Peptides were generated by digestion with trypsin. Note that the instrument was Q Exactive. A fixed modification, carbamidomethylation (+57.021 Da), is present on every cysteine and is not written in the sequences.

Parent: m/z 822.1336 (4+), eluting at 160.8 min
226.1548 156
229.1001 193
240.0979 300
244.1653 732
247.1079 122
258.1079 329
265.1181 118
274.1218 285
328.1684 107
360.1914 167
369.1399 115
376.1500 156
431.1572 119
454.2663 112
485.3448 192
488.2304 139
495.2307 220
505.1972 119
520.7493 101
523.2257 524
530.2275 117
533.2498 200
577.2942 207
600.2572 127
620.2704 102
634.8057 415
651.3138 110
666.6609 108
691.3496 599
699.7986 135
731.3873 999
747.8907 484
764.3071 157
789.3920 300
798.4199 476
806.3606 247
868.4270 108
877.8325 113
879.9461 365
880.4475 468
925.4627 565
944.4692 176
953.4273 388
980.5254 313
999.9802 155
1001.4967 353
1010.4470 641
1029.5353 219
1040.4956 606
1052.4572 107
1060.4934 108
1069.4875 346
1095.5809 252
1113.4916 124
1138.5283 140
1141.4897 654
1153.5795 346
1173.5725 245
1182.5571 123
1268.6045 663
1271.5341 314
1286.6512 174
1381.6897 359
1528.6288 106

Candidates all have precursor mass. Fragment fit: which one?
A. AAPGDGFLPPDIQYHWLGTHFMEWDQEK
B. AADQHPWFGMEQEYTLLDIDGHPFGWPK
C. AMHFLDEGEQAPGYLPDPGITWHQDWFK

Answer: B (AADQHPWFGMEQEYTLLDIDGHPFGWPK). Matching the b and y ions to the spectrum gives 0 for A, 23 for B and 0 for C.

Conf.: 99%
Ion assignments: 731.3873 = y6 | 244.1653 = y2 | 1268.6045 = y11 | 1141.4897 = b10 | 1010.4470 = b9 | 1040.4956 = y9 | 691.3496 = y12^2 | 925.4627 = y8 | 523.2257 = b5 | 747.8907 = y13^2 | 798.4199 = y14^2 | 880.4475 = y15^2+i | 634.8057 = y11^2 | 953.4273 = b8 | 879.9461 = y15^2 | 1381.6897 = y12 | 1153.5795 = y10 | 258.1079 = b3 | 240.0979 = b3-18 | 806.3606 = b7 | 495.2307 = a5 | 577.2942 = y10^2 | 944.4692 = y16^2 | 226.1548 = y2-18 | 999.9802 = y17-17^2 | 1138.5283 = y19^2 | 488.2304 = int. PWFG | 699.7986 = b12^2 | 1113.4916 = a10 | 247.1079 = int. YT-18 | 265.1181 = int. YT | 369.1399 = b4-17 | 520.7493 = y9^2